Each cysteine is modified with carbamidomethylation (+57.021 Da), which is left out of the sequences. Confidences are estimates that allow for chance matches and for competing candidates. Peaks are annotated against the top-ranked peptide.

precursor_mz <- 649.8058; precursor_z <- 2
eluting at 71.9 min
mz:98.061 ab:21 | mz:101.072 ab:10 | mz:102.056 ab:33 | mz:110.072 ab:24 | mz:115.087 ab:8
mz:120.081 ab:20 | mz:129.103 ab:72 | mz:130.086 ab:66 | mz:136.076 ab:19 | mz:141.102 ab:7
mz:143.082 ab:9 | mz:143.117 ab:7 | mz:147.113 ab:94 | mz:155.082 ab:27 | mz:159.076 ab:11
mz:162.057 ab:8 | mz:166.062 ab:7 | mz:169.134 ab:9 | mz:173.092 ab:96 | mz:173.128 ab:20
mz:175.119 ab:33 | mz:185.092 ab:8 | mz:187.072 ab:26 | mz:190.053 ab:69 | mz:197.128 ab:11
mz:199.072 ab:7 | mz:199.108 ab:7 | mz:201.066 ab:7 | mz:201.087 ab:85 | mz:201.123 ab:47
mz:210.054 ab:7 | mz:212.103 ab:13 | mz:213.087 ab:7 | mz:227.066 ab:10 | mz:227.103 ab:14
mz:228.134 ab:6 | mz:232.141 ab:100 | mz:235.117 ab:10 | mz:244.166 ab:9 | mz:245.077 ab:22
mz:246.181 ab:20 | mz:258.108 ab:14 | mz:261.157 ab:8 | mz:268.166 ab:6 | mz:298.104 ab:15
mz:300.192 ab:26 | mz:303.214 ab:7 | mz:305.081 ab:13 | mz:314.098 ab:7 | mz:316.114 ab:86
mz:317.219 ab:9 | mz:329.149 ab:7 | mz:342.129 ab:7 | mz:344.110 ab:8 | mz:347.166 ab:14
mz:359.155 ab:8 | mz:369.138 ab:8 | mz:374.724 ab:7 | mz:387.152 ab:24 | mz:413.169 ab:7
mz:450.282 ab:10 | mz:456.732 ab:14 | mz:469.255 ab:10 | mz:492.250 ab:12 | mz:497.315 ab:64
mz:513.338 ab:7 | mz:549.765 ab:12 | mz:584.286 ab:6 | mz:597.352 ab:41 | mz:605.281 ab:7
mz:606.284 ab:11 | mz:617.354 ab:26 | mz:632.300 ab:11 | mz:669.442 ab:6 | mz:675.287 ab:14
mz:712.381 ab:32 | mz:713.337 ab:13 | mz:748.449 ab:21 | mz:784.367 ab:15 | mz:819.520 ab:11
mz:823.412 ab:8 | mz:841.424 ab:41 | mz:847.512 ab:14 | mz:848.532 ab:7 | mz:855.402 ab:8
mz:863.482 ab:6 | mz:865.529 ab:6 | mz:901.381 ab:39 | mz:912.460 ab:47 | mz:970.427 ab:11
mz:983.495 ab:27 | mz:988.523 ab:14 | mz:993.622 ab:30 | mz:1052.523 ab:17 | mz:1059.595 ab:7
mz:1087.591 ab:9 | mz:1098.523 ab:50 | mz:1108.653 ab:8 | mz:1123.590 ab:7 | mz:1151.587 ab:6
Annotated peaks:
  147.113 y1 +K
  303.214 y2 +R
  450.282 y3 +F
  597.352 y4 +F
  712.381 y5 +D
  841.424 y6 +E
  912.460 y7 +A
  456.732 y7++
  983.495 y8 +A
  492.250 y8++
  1098.523 y9 +D
  549.765 y9++
  201.087 b2 +AE
  316.114 b3 +D
  387.152 b4 +A
  129.103 y1-H2O
  130.086 y1-NH3
  823.412 y6-H2O
  605.281 y10-H2O++
  298.104 b3-H2O
  369.138 b4-H2O
  173.092 a2
  359.155 a4
  258.108 internal-DAA
  102.056 immonium E
  120.081 immonium F
Leading candidate: AEDAAEDFFRK
Est. probability: 0.99
Modified residues: none; Chemical formula: C57H83N15O20; Calculated mass: 1297.5939 Da; Matched intensity: 45%; Residues the ladder does not order: A1-E2

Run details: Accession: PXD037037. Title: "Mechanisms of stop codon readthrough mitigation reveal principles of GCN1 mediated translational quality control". Organisms in this study: Caenorhabditis elegans and Homo sapiens. The enzyme used for digestion was trypsin. Peptides were fragmented with HCD and the spectra were recorded on Q Exactive HF.